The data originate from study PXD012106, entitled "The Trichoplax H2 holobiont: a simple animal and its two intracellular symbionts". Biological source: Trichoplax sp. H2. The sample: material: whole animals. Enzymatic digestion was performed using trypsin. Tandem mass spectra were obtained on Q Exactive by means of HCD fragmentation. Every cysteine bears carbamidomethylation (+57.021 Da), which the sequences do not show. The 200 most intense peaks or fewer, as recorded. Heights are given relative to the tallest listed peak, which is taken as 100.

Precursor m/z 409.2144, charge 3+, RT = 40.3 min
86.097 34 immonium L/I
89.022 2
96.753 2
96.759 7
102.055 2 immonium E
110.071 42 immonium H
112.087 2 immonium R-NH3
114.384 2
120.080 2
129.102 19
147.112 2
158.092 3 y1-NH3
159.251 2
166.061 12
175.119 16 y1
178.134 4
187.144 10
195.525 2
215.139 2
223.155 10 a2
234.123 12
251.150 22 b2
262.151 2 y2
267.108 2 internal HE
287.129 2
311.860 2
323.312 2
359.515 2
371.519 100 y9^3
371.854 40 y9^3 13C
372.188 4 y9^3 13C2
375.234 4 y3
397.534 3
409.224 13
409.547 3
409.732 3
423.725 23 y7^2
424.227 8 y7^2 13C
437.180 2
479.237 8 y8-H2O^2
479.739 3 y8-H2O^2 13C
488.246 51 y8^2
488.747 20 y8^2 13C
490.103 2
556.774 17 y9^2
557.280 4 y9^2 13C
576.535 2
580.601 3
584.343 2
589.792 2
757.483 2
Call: LHEARDELSR
Estimated confidence: firm, 99%
Competing matches: none close
Mass error: +0.2 ppm
Explained intensity: 76%
Bonds covered: 6 of 9
Precursor neutral mass: 1224.621 Da
Order not fixed by the main ion series: A4-E7